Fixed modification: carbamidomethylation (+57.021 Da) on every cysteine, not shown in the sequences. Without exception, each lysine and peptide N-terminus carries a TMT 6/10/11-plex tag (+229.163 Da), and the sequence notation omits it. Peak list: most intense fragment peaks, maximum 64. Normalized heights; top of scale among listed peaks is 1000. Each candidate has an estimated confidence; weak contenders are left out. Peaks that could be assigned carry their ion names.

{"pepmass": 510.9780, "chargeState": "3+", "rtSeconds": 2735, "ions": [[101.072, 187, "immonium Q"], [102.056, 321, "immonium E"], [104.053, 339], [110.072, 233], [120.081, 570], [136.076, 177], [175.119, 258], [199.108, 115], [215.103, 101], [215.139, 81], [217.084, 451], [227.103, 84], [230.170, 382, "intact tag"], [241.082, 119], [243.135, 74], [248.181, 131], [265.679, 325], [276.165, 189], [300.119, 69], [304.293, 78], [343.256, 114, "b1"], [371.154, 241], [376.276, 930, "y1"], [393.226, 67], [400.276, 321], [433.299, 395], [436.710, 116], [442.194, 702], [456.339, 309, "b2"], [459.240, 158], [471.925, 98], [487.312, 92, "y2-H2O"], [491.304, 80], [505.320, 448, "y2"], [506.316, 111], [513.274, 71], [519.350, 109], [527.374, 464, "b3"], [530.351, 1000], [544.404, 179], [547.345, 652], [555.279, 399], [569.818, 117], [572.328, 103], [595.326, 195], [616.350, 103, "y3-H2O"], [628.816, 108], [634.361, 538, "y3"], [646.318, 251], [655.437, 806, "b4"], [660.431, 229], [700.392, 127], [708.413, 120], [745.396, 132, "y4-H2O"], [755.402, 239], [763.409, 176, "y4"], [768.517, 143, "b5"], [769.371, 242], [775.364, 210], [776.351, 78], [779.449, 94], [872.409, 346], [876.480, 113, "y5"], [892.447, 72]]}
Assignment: LIAQLEEEK
Reliability: very high, 99%
Elemental formula: C63[13C]8H121N13[15N]2O21
Precursor error: +3.3 ppm
Share of listed intensity explained: 33%
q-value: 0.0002
Residues whose order the peaks leave open: none

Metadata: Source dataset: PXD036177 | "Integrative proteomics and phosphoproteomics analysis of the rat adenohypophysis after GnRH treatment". Sample species: Rattus norvegicus. Sample details: material: adenohypophysis; multiplexed conditions: negative control and GnRH (gonadorelin) treated. Protease used: trypsin. MS instrument: Q Exactive HF | fragmentation: HCD.